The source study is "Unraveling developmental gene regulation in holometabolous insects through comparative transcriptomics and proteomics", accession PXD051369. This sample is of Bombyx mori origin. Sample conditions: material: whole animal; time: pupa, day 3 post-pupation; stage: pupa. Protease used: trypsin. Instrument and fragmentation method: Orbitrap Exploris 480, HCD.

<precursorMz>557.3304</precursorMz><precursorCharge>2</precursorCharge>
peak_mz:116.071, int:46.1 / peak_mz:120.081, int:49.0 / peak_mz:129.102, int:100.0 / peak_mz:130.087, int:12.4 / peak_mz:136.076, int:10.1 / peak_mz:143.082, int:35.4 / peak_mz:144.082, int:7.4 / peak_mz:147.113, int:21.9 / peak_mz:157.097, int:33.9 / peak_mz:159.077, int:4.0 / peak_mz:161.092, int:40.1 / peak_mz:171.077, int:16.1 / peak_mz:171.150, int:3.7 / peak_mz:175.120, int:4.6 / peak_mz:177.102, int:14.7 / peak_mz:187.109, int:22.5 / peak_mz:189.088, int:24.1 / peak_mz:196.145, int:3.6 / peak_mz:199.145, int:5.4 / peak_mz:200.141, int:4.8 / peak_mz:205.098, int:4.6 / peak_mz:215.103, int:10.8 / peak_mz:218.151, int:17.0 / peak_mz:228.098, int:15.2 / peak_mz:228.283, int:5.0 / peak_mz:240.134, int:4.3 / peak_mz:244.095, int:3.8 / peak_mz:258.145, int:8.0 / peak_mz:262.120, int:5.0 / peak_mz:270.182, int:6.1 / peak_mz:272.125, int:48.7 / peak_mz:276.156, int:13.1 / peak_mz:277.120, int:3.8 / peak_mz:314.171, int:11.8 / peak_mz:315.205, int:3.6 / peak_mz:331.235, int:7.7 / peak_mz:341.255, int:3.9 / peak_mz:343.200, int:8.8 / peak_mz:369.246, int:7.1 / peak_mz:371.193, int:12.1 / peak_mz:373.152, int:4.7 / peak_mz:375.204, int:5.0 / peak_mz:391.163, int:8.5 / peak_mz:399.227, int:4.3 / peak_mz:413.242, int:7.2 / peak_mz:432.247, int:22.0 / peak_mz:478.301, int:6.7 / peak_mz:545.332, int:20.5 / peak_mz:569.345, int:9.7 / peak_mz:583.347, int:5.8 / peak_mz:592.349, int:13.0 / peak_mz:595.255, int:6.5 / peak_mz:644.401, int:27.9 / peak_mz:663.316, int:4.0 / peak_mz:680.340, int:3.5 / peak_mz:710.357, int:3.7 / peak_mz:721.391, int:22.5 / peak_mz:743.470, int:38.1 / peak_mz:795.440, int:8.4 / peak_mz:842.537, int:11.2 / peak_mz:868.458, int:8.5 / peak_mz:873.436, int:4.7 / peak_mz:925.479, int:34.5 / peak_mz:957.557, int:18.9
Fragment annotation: 129.102 is a2; 272.125 is b3; 743.470 is y7; 157.097 is b2; 644.401 is y6; 187.109 is int VD-CO; 432.247 is y4; 147.113 is y1; 545.332 is y5; 957.557 is y9; 276.156 is y2; 130.087 is y1-NH3; 371.193 is b4; 314.171 is int VDV; 842.537 is y8; 215.103 is int VD; 343.200 is a4; 258.145 is y2-H2O; 413.242 is int VDVV; 270.182 is int VLG; 199.145 is int VV; 399.227 is int LGVE; 171.150 is int VV-CO
Assignment: GVDVVVLGVEK
Confidence in the match: 99%
Calculated monoisotopic mass: 1112.6441 Da
Precursor mass error: +1.9 ppm
Explained intensity: 49%
Backbone bonds with an ion: 8 of 10
Protein match: Proteasome subunit alpha type (692896, Q2F5X2)
Observed mass: 1112.646 Da
Order not fixed by the main ion series: G1-V2, G8-V9
Further peaks fit a co-eluting peptide: STGFENFLAK (2+), giving 189.088 is b2; 218.151 is y2; 331.235 is y3; 478.301 is y4; 592.349 is y5; 721.391 is y6; 868.458 is y7; 925.479 is y8